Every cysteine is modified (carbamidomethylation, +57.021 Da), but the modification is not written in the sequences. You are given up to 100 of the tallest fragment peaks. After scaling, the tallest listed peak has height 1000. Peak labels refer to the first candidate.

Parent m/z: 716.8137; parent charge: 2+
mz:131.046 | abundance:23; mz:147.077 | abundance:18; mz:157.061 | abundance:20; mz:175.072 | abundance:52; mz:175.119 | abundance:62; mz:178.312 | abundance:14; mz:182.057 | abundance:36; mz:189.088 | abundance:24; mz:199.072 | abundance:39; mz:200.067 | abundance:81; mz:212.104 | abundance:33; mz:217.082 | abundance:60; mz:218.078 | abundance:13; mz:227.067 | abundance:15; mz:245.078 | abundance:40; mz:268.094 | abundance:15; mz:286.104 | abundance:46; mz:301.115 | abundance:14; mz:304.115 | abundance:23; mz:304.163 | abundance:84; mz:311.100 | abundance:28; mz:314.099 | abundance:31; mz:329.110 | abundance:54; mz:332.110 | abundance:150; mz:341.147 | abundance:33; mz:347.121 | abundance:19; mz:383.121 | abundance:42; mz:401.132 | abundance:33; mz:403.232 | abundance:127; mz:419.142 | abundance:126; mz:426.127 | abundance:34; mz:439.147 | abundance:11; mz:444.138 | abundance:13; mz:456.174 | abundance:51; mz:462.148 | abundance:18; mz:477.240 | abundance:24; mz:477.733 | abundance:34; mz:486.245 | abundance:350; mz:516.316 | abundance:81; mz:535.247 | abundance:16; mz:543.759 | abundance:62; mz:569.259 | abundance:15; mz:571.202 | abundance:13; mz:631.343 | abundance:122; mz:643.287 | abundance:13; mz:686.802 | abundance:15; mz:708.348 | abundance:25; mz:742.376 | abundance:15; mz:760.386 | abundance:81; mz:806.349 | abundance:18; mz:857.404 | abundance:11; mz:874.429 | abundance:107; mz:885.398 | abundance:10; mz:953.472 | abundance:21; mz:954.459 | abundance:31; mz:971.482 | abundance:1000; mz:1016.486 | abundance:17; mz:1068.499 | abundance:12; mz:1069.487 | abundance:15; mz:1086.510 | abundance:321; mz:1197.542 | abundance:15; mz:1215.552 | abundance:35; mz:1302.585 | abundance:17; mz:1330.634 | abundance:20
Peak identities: 175.119 -> y1 +R, 304.163 -> y2 +E, 403.232 -> y3 +V, 516.316 -> y4 +I, 631.343 -> y5 +D, 760.386 -> y6 +E, 874.429 -> y7 +N, 971.482 -> y8 +P, 486.245 -> y8 2+, 1086.510 -> y9 +D, 543.759 -> y9 2+, 1215.552 -> y10 +E, 1302.585 -> y11 +S, 131.046 -> b1 +[Carbamyl]-S, 218.078 -> b2 +S, 347.121 -> b3 +E, 462.148 -> b4 +D, 742.376 -> y6-H2O, 857.404 -> y7-NH3, 953.472 -> y8-H2O, 954.459 -> y8-NH3, 477.240 -> y8-H2O 2+, 477.733 -> y8-NH3 2+, 1068.499 -> y9-H2O, 1069.487 -> y9-NH3, 535.247 -> y9-NH3 2+, 1197.542 -> y10-H2O, 643.287 -> y11-NH3 2+, 200.067 -> b2-H2O, 329.110 -> b3-H2O, 444.138 -> b4-H2O, 189.088 -> int. SE-CO, 199.072 -> int. SE-H2O, 212.104 -> int. PN, 217.082 -> int. SE, 227.067 -> int. ED-H2O, 245.078 -> int. ED, 314.099 -> int. SED-H2O, 332.110 -> int. SED, 341.147 -> int. PNE, 456.174 -> int. EDPN, 569.259 -> int. PNEDI
Peptide candidates:
1. [Carbamyl]-SSEDPNEDIVER (fairly high)
Chemical formula: C56H89N17O27
Monoisotopic mass: 1431.6114 Da
Precursor error: +1.0 ppm
Intensity explained: 84%
Bonds covered: 11 of 11
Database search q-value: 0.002
Source protein: Immunoglobulin J chain (JCHAIN, P01591)
Residues: 47-58
Protein's organism: Homo sapiens
Order not fixed by the main ion series: none

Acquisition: Sample species: Homo sapiens. Experimental condition: method: Orbitrap Fusion Lumos, trypsin digest, EThcD. The protease here was trypsin. Fragmentation was carried out by HCD.